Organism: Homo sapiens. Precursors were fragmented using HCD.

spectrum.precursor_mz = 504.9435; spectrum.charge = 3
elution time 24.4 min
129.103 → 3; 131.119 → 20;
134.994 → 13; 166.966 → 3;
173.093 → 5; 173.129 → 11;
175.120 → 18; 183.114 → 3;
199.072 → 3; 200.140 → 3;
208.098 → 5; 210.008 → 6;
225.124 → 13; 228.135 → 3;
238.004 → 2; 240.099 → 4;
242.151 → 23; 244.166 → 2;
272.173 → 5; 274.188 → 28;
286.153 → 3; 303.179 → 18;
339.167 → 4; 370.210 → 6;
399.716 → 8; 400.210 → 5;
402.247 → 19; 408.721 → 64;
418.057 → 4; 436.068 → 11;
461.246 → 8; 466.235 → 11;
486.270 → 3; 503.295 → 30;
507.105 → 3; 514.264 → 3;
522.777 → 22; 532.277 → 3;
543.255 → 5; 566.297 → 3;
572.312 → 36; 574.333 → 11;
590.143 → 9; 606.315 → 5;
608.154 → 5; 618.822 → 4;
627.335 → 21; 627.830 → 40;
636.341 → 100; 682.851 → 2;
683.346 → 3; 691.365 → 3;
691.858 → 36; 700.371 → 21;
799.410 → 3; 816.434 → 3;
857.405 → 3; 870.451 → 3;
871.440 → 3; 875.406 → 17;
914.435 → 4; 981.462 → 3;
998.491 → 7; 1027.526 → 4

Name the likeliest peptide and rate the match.
LQQVLDQREEVR
Probability: 0.99
Alternatives: nothing close

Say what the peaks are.
175.120 y1; 200.140 int. QV-CO; 225.124 b2-NH3; 228.135 int. QV; 242.151 b2; 274.188 y2; 286.153 int. RE; 370.210 b3; 399.716 y6-H2O^2; 400.210 y6-NH3^2; 408.721 y6^2; 466.235 y7^2; 514.264 y4-H2O; 522.777 y8^2; 532.277 y4; 543.255 int. QREE; 572.312 y9^2; 627.335 y10-H2O^2; 627.830 y10-NH3^2; 636.341 y10^2; 691.365 y11-H2O^2; 691.858 y11-NH3^2; 700.371 y11^2; 799.410 y6-NH3; 816.434 y6; 914.435 y7-NH3; 1027.526 y8-NH3

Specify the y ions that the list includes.
y1, y2, y4, y6, y7, y8, y9, y10 and y11.

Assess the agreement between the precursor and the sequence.
Taking 504.9425 as the calculated m/z, the error equals +2.0 ppm.

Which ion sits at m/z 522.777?
m/z 522.777 is identified as y8^2, representing the last 8 residues (LDQREEVR), charge 2+.